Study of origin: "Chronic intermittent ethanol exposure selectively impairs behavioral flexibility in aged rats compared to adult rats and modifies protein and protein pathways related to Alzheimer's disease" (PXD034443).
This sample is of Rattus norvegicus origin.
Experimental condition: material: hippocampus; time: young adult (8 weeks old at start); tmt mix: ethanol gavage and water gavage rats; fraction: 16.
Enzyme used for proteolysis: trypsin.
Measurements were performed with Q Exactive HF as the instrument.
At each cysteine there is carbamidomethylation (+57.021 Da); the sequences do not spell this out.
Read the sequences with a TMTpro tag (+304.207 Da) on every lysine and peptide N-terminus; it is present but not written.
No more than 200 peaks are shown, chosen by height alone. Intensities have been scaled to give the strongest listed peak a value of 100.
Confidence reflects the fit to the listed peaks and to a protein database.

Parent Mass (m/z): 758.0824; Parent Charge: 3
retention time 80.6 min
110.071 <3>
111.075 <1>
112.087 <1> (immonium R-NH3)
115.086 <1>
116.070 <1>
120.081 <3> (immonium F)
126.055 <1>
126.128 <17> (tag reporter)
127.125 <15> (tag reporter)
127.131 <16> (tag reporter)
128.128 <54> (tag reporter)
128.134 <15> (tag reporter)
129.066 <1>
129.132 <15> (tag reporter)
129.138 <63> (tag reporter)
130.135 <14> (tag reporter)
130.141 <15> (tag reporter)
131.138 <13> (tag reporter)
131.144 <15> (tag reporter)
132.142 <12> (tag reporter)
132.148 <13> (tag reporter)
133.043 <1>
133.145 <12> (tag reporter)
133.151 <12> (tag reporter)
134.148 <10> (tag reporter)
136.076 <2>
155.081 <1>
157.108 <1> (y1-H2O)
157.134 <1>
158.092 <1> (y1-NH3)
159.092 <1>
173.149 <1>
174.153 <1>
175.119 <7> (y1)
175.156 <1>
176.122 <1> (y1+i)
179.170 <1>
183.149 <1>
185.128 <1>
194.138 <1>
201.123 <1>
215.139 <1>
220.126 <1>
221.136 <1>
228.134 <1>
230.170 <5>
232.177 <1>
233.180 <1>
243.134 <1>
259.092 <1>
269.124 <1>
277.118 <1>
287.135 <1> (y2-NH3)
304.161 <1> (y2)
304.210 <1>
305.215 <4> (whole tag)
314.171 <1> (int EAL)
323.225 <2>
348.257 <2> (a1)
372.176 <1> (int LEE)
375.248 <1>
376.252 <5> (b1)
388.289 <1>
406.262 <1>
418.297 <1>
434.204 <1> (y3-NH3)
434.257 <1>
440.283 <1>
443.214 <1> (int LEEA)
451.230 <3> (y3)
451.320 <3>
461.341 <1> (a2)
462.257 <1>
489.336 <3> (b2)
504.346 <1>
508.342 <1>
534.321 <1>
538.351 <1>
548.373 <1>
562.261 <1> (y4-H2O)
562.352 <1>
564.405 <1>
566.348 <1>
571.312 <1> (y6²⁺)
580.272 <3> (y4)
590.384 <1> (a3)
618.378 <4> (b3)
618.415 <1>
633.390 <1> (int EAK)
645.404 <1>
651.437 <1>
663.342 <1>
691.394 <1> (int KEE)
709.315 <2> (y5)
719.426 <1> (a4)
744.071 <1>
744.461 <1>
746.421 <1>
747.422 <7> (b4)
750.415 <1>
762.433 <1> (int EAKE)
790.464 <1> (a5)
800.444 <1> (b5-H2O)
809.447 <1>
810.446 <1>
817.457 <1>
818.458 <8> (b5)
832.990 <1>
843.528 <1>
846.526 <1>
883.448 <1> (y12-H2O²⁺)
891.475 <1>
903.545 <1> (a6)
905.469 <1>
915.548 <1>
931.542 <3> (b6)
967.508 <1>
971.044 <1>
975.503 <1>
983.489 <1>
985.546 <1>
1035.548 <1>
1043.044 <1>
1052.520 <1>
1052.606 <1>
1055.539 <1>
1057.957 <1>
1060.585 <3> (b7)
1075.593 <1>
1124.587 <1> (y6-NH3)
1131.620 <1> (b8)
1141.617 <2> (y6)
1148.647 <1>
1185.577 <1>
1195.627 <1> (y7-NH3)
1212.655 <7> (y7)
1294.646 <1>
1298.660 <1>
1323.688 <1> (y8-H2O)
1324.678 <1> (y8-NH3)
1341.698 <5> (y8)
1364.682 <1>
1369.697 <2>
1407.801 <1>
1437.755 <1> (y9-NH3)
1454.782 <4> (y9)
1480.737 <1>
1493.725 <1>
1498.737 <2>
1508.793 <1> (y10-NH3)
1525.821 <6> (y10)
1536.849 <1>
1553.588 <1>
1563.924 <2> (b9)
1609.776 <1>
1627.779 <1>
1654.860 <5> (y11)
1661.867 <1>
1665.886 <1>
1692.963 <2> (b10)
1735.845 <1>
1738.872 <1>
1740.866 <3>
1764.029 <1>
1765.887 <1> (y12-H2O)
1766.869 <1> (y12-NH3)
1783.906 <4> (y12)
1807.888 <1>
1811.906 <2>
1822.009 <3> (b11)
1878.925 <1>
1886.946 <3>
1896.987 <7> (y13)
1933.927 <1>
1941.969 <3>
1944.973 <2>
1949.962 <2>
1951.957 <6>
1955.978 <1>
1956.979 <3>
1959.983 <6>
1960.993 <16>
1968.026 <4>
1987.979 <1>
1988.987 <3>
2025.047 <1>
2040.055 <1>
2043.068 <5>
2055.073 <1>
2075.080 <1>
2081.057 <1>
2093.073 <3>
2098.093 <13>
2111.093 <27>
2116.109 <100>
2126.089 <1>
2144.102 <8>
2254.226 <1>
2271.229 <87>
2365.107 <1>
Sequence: ALEEALEAKEEFER
How sure: 99%
Formula: C88[13C]14H164N20[15N]4O33; Calculated mass: 2271.2244 Da; Precursor mass error: +0.4 ppm; Explained intensity: 54%; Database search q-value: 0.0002; Protein: Myosin-10 (Myh10, Q9JLT0); Location: 1491-1504; Species: Rattus norvegicus; Measured neutral mass: 2271.225 Da; Residues the ladder does not order: none